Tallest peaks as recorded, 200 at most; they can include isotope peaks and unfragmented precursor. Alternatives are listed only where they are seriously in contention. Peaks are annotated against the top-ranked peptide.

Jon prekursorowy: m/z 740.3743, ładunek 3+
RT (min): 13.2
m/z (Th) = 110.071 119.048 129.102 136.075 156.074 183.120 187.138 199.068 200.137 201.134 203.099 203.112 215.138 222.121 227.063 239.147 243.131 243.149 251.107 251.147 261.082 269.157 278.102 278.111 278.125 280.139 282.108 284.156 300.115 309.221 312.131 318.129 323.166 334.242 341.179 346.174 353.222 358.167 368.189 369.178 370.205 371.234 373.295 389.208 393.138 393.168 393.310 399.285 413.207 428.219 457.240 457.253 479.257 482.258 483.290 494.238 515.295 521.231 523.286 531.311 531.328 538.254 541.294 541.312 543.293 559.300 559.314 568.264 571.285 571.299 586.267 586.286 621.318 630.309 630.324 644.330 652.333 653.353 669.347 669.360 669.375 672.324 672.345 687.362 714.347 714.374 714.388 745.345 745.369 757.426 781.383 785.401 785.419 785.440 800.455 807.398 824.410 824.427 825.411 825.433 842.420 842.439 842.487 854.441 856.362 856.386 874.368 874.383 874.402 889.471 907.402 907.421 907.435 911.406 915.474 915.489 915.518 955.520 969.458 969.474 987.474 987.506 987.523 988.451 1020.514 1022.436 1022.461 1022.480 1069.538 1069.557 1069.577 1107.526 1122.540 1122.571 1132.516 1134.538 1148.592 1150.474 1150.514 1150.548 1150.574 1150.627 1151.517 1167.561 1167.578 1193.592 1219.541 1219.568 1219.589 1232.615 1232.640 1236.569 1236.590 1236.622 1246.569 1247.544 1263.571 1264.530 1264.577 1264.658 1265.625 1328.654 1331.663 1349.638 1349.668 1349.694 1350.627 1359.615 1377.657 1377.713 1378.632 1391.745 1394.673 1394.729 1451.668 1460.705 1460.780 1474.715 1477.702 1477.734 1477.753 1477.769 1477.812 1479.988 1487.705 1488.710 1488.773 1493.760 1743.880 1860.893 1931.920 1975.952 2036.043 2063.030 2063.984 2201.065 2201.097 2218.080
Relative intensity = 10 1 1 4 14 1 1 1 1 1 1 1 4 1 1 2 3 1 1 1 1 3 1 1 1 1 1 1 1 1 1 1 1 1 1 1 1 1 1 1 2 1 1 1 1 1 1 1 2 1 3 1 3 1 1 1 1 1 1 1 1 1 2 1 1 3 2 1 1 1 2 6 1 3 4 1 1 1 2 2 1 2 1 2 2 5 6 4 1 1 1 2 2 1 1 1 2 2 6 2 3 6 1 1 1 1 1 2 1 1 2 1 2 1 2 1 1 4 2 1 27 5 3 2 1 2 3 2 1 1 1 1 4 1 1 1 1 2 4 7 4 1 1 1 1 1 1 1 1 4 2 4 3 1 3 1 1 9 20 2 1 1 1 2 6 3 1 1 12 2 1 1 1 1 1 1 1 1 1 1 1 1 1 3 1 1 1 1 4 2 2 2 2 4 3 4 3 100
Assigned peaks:
y1	156.074
y2	269.157
y3	370.205
y4	457.240
y5	586.286
y6	714.374
y7	842.439
y8	955.520
y9	1069.577
y10	1232.615
y16+++	621.318
b2	243.131
b3	358.167
b5	571.285
b6	672.324
b7	785.419
b9	987.474
b9++	494.238
b10	1150.548
b11	1264.577
b12	1377.657
b18	2063.984
y5-H2O	568.264
y7-H2O	824.427
y7-NH3	825.411
y7-NH3++	413.207
b8-H2O	854.441
b8-NH3++	428.219
b9-H2O	969.458
b10-H2O	1132.516
b11-H2O	1246.569
b11-NH3	1247.544
b13-H2O	1487.705
b13-NH3	1488.710
a2	215.138
a6	644.330
a10	1122.540
a11	1236.590
a12	1349.668
internal EST	318.129
internal DYN	393.138
immonium H	110.071
immonium Y	136.075
Proposed sequence: LEDGRTLSDYNIQKESTLH (0.99)
Monoisotopic mass: 2218.0866 Da
Bonds covered: 15 of 18
Observed mass: 2218.101 Da
Residues whose order the peaks leave open: L1-E2, G4-R5, S8-D9

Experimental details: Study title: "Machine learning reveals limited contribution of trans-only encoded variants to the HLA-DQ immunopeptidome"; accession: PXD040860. Taxonomy: Homo sapiens. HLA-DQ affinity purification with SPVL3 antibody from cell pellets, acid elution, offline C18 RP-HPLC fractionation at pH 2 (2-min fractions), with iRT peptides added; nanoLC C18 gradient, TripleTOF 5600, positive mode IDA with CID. Experimental condition: run type: fraction series; strain: IHW09084; material: HLA-homozygous B lymphoblastoid cells; medium: RPMI with 15% fetal bovine serum and sodium pyruvate; extract: HLA-DQ-bound peptides (SPVL3 antibody affinity eluate); fraction: RP-HPLC fraction 19. Keep in mind that nobody digested this sample with a protease before measuring it. Acquired on TripleTOF 5600.